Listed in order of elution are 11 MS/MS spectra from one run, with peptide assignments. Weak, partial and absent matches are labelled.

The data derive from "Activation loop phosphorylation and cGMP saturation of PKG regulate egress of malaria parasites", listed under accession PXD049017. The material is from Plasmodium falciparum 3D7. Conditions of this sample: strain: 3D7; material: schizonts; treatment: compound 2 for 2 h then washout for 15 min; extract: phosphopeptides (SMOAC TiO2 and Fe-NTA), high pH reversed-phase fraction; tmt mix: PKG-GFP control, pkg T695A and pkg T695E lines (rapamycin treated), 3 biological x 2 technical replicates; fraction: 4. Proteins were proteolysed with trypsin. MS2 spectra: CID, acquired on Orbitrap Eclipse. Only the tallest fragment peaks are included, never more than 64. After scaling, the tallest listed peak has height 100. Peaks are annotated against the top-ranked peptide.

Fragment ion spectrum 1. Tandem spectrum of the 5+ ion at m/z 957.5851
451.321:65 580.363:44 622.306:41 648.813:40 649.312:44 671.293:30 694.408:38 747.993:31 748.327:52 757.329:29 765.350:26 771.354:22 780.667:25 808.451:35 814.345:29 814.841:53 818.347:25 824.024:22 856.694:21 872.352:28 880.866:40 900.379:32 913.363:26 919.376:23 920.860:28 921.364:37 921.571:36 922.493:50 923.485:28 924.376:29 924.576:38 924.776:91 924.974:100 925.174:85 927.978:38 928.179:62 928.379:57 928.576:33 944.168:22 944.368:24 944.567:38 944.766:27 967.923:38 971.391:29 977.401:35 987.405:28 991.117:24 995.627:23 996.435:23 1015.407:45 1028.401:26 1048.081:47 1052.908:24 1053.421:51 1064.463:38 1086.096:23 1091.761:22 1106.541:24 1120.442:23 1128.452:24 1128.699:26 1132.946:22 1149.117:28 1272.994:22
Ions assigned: 451.32 y1; 580.36 y2; 694.41 y3; 808.45 y4; 922.49 y5; 671.29 y8^2; 814.35 y11^2; 648.81 b8^2; 771.35 b10^2; 1106.54 y7-H3PO4; 622.31 y8-H3PO4^2; 765.35 y11-H3PO4^2; 920.86 y13-NH3^2; 649.31 b8^2 13C; 814.84 y11^2 13C; 921.36 y13-NH3^2 13C
Putative peptide: (tmtpro)-HNNFNNNHMNNYNGHNNNNNDDDDNGDHS(ph)DNNNEK(tmtpro) (0.90)
Modifications: a TMTpro tag on the N-terminus, phosphorylation on S29 and a TMTpro tag on K35
Taxon: Plasmodium falciparum
Measured neutral mass: 4782.889 Da

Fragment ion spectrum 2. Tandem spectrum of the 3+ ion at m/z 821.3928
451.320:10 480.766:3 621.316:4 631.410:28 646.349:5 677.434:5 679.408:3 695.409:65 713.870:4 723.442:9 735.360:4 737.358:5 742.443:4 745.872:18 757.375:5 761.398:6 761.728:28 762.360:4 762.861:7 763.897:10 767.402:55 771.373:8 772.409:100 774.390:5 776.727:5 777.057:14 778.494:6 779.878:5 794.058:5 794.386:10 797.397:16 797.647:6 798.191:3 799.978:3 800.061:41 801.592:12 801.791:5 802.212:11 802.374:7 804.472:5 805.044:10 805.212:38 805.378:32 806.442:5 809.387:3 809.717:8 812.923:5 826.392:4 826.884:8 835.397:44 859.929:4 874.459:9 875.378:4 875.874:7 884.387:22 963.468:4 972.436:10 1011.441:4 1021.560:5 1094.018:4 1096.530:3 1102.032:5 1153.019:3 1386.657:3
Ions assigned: 451.32 y1; 695.41 y3; 480.77 y5^2; 745.87 y10^2; 859.93 y12^2; 972.44 b7; 884.39 b14^2; 631.41 y3-CH4SO; 806.44 y4-NH3; 713.87 y10-CH4SO^2; 737.36 y10-NH3^2; 794.39 y11-H2O^2; 646.35 b5-H3PO4; 874.46 b7-H3PO4; 771.37 b13-H3PO4^2; 835.40 b14-H3PO4^2; 875.38 b14-H2O^2; 875.87 b14-NH3^2; 800.06 precursor-CH4SO^3
Putative peptide: (tmtpro)-TGGGS(ph)LDNNNTSHQPM(ox)K(tmtpro) (0.85); (tmtpro)-T(ph)GGGSLDNNNTSHQPM(ox)K(tmtpro) (0.05)
Modifications: a TMTpro tag on the N-terminus, phosphorylation on S5, oxidation on M16 and a TMTpro tag on K17
Taxon: Plasmodium falciparum
Measured neutral mass: 2461.157 Da

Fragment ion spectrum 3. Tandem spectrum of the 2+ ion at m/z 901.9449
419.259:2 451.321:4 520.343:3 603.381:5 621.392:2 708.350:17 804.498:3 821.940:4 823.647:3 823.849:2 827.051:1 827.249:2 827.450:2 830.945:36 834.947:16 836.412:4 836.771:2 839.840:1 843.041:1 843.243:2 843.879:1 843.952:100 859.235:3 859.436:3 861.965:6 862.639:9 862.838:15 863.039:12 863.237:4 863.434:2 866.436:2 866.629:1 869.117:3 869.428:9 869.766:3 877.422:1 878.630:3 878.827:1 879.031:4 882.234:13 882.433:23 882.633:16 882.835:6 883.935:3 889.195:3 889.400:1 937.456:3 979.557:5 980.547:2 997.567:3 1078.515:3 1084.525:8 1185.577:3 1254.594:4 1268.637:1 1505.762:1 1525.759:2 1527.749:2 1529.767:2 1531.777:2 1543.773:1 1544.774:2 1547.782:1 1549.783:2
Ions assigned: 451.32 y1; 866.44 y4; 419.26 b1; 708.35 b4; 836.41 b5; 937.46 b6; 1084.53 b7; 1185.58 b8; 520.34 y2-H3PO4; 621.39 y3-H3PO4; 997.57 y6-H3PO4; 1078.52 y6-NH3; 1254.59 b9-H3PO4
Putative peptide: (tmtpro)-NSSDQTFTS(ph)K(tmtpro) (0.90)
Modifications: a TMTpro tag on the N-terminus, phosphorylation on S9 and a TMTpro tag on K10
Taxon: Plasmodium falciparum
Measured neutral mass: 1801.875 Da

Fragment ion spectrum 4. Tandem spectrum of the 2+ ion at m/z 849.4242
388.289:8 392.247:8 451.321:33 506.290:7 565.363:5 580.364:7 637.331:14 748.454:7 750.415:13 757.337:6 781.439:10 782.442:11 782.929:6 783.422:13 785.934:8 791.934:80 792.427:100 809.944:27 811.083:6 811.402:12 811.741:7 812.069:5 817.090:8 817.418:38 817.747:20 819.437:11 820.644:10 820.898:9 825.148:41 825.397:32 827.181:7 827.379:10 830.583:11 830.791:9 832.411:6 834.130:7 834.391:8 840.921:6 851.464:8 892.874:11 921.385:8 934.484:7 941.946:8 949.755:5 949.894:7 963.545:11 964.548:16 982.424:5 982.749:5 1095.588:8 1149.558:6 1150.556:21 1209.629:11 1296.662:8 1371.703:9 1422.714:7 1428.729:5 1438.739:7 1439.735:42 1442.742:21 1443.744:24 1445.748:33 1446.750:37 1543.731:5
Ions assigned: 451.32 y1; 580.36 y2; 781.44 y4; 392.25 b1; 506.29 b2; 637.33 b3; 750.42 b4; 963.55 y6-H3PO4; 819.44 b5-H3PO4; 1149.56 b8-H3PO4; 840.92 precursor-NH3^2
Putative peptide: (tmtpro)-SNMLS(ph)NSEK(tmtpro) (0.90)
Modifications: a TMTpro tag on the N-terminus, phosphorylation on S5 and a TMTpro tag on K9
Taxon: Plasmodium falciparum
Measured neutral mass: 1696.834 Da

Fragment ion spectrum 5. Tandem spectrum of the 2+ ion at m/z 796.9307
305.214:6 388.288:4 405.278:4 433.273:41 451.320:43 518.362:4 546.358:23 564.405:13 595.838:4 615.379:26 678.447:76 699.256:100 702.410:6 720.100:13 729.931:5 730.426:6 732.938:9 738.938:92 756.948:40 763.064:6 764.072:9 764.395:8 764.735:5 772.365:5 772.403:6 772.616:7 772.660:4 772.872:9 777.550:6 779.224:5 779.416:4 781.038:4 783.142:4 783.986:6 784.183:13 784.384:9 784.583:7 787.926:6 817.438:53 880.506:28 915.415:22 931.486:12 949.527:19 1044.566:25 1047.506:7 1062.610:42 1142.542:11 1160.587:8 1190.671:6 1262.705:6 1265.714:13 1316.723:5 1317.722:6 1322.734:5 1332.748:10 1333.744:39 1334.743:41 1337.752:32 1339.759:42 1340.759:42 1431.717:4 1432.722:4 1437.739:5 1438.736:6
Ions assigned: 451.32 y1; 564.41 y2; 678.45 y3; 880.51 y5; 1047.51 y6; 1160.59 y7; 433.27 b1; 546.36 b2; 915.42 b5; 1142.54 b7; 949.53 y6-H3PO4; 1062.61 y7-H3PO4; 615.38 b3-H3PO4; 702.41 b4-H3PO4; 817.44 b5-H3PO4; 931.49 b6-H3PO4; 1044.57 b7-H3PO4; 405.28 a1; 518.36 a2; 787.93 precursor-H2O^2; 305.21 intact tag
Putative peptide: (tmtpro)-QIS(ph)SDNLK(tmtpro) (0.99)
Modifications: a TMTpro tag on the N-terminus, phosphorylation on S3 and a TMTpro tag on K8
Taxon: Plasmodium falciparum
Measured neutral mass: 1591.847 Da

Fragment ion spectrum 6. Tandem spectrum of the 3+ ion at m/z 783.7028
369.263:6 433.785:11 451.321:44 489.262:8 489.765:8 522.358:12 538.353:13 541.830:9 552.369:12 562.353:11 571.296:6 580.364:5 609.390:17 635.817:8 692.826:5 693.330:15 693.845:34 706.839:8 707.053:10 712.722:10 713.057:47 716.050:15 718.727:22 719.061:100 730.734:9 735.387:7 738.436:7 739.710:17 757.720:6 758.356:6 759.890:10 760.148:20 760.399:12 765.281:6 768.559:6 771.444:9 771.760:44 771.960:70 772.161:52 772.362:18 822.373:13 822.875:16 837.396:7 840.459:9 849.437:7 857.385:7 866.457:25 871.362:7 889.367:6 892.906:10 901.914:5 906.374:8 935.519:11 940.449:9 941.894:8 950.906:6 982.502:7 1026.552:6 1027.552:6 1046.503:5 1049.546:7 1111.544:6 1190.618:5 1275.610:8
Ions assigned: 451.32 y1; 522.36 y2; 609.39 y3; 738.44 y4; 982.50 y6; 1111.54 y7; 840.46 b5-H3PO4; 489.26 b6-H3PO4^2; 692.83 b9-H3PO4^2; 489.77 b6-H3PO4^2 13C
Putative peptide: (tmtpro)-S(ph)YGFVHYEDEESAK(tmtpro) (0.85)
Modifications: a TMTpro tag on the N-terminus, phosphorylation on S1 and a TMTpro tag on K14
Taxon: Plasmodium falciparum
Measured neutral mass: 2348.087 Da

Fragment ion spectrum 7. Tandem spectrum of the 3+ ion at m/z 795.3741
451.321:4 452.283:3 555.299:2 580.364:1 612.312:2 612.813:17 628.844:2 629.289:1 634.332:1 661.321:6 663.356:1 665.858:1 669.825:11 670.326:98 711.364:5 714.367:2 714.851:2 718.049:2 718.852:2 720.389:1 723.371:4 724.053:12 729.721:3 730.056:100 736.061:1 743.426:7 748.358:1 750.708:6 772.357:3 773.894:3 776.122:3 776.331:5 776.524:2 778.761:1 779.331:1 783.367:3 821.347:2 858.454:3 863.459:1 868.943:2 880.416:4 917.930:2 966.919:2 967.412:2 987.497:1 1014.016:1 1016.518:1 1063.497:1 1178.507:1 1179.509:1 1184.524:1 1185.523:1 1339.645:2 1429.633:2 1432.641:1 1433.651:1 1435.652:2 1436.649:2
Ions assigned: 451.32 y1; 580.36 y2; 743.43 y3; 858.45 y4; 987.50 y5; 628.84 y7^2; 966.92 y13^2; 452.28 b1; 821.35 b11^2; 663.36 y8-H3PO4^2; 917.93 y13-H3PO4^2; 863.46 b6-H3PO4; 714.85 b10-H3PO4^2; 772.36 b11-H3PO4^2
Putative peptide: (tmtpro)-FPSTGS(ph)S(ph)RLEDYEK(tmtpro) (0.55); (tmtpro)-FPS(ph)TGSS(ph)RLEDYEK(tmtpro) (0.20); (tmtpro)-FPST(ph)GSS(ph)RLEDYEK(tmtpro) (0.10)
Taxon: Plasmodium falciparum
Measured neutral mass: 2383.100 Da

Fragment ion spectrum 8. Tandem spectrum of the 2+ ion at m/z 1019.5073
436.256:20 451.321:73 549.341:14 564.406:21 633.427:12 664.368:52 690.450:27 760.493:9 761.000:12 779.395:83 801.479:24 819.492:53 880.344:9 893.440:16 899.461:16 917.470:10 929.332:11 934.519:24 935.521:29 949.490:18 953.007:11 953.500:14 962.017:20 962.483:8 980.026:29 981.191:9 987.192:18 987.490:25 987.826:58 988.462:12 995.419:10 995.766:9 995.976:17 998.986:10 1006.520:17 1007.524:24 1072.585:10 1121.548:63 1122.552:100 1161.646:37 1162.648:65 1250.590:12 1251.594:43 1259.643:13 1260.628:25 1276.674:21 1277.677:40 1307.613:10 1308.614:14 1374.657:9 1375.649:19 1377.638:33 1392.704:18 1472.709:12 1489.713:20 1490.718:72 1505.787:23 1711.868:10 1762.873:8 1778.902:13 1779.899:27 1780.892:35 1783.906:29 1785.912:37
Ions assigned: 451.32 y1; 564.41 y2; 917.47 y5; 1374.66 y9; 436.26 b1; 549.34 b2; 664.37 b3; 779.40 b4; 893.44 b5; 1006.52 b6; 1121.55 b7; 1250.59 b8; 1307.61 b9; 633.43 y3-H3PO4; 690.45 y4-H3PO4; 819.49 y5-H3PO4; 899.46 y5-H2O; 934.52 y6-H3PO4; 1161.65 y8-H3PO4; 1276.67 y9-H3PO4; 1489.71 b11-H3PO4; 1308.61 b9 13C
Putative peptide: (tmtpro)-MIDDNIDEGS(ph)IK(tmtpro) (0.99)
Modifications: a TMTpro tag on the N-terminus, phosphorylation on S10 and a TMTpro tag on K12
Taxon: Plasmodium falciparum
Measured neutral mass: 2037.000 Da

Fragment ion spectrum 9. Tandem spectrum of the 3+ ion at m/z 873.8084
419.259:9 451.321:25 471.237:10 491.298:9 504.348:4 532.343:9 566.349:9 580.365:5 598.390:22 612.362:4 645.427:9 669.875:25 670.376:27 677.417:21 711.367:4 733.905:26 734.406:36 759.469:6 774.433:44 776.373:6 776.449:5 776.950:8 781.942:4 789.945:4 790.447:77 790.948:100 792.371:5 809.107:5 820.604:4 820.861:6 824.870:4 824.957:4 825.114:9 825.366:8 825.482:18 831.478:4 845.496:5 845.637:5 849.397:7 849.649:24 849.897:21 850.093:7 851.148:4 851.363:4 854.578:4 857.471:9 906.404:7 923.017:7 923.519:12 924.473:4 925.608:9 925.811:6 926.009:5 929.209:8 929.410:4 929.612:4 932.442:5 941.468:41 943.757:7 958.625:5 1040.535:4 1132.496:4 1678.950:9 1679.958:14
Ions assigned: 451.32 y1; 580.37 y2; 677.42 y3; 941.47 y5; 471.24 y5^2; 1040.54 y6; 491.30 b3^2; 612.36 b5^2; 669.88 b6^2; 733.91 b7^2; 790.45 b8^2; 1678.95 b9; 923.02 b11-H3PO4^2; 670.38 b6^2 13C; 734.41 b7^2 13C; 790.95 b8^2 13C; 923.52 b11-H3PO4^2 13C; 1679.96 b9 13C
Putative peptide: (tmtpro)-K(tmtpro)EDLEDQIVPS(ph)PEK(tmtpro) (0.99)
Modifications: a TMTpro tag on the N-terminus, a TMTpro tag on K1, phosphorylation on S11 and a TMTpro tag on K14
Taxon: Plasmodium falciparum
Measured neutral mass: 2618.403 Da

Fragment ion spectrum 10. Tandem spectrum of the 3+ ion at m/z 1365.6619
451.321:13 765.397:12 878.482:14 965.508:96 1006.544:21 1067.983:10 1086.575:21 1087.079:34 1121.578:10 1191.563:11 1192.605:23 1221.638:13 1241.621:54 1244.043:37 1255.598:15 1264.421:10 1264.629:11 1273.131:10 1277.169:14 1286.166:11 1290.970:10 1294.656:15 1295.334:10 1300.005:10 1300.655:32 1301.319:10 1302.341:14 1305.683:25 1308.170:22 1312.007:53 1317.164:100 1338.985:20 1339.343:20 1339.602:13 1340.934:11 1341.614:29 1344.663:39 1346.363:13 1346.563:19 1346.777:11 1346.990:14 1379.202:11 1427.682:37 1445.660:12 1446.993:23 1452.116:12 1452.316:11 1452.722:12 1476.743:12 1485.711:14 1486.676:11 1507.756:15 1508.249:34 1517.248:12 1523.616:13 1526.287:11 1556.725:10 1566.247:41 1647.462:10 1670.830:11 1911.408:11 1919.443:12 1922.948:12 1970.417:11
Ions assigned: 451.32 y1; 965.51 y5; 1241.62 y7; 1427.68 y9; 1556.73 y10; 765.40 b4; 878.48 b5; 1006.54 b6; 1192.61 b8; 1305.68 b9; 1452.72 b10; 1086.58 b14^2; 1121.58 b15-NH3^2; 1087.08 b14^2 13C
Putative peptide: (tmtpro)-ETTEIQGEIM(ox)GETK(tmtpro)SS(ph)IEADFEPQEC(cam)K(tmtpro) (0.50); (tmtpro)-ETTEIQGEIM(ox)GETK(tmtpro)S(ph)SIEADFEPQEC(cam)K(tmtpro) (0.35)
Taxon: Plasmodium falciparum
Measured neutral mass: 4093.964 Da

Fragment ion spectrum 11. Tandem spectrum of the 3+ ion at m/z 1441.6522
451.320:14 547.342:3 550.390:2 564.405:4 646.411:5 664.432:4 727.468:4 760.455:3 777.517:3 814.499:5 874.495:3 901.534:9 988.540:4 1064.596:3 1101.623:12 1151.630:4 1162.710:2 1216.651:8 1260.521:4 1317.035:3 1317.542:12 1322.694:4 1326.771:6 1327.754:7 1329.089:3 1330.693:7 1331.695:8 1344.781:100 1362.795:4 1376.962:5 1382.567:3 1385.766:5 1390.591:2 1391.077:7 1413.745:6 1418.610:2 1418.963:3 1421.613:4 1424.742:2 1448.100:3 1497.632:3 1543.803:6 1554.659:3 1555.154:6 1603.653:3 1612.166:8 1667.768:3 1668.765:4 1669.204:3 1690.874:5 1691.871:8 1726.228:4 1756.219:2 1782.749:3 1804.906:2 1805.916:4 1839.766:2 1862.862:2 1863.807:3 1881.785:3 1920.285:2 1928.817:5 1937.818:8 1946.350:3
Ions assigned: 451.32 y1; 564.41 y2; 727.47 y3; 814.50 y4; 901.53 y5; 1064.60 y6; 1151.63 y7; 1322.69 y9; 1667.77 y12; 1317.04 y20^2; 547.34 b2; 646.41 b3; 760.46 b4; 874.50 b5; 988.54 b6; 1101.62 b7; 1216.65 b8; 1330.69 b9; 1543.80 b11; 1690.87 b12; 1804.91 b13; 1331.70 b9 13C; 1668.77 y12 13C; 1691.87 b12 13C; 1805.92 b13 13C
Putative peptide: (tmtpro)-ELVNNNIDNVNFNDDDDNNYDDDGNSYSSYIK(tmtpro) (0.99)
Modifications: a TMTpro tag on the N-terminus and a TMTpro tag on K32
Taxon: Plasmodium falciparum
Measured neutral mass: 4321.935 Da